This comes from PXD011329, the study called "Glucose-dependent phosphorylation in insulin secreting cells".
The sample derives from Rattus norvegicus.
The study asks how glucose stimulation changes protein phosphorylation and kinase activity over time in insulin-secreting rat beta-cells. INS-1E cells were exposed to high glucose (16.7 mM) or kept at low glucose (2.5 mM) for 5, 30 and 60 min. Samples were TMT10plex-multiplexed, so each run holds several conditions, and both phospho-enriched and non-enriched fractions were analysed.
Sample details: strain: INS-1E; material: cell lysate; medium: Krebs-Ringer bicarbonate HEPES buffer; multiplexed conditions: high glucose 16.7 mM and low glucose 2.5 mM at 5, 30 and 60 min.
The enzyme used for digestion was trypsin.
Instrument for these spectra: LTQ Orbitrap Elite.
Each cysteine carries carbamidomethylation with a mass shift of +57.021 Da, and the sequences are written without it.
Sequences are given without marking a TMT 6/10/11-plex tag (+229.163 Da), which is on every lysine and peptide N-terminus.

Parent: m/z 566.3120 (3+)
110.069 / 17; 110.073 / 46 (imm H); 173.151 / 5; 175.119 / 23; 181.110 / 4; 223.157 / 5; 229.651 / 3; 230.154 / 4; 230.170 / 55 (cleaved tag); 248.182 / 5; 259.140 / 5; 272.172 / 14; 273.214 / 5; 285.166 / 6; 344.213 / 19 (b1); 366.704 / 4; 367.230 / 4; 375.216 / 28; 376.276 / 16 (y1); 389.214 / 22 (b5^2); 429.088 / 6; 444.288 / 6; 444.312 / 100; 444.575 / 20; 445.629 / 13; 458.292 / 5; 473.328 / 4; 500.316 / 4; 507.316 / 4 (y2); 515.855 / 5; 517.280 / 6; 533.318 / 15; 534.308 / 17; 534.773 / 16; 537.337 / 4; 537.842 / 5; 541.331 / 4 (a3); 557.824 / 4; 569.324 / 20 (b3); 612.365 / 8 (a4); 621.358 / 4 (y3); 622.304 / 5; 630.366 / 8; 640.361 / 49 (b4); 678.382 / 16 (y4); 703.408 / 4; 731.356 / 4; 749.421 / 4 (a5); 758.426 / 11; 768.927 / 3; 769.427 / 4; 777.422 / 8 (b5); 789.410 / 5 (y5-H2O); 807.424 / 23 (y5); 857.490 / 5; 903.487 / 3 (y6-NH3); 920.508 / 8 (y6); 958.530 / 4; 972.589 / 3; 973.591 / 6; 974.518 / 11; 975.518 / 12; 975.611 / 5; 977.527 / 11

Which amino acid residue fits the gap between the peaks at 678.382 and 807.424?
gap=129.042; residue=glutamate (E); residue mass=129.043

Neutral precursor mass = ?
1695.914 Da, which is the difference m/z − 1.00728 multiplied by 3.

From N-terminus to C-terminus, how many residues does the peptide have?
11 residues.

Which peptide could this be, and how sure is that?
NPQAHIEGNMK (0.99)

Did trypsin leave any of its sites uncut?
The peptide contains none.

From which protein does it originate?
GDP-mannose 4,6 dehydratase (Gmds, F7FFK9), residues 71 to 81.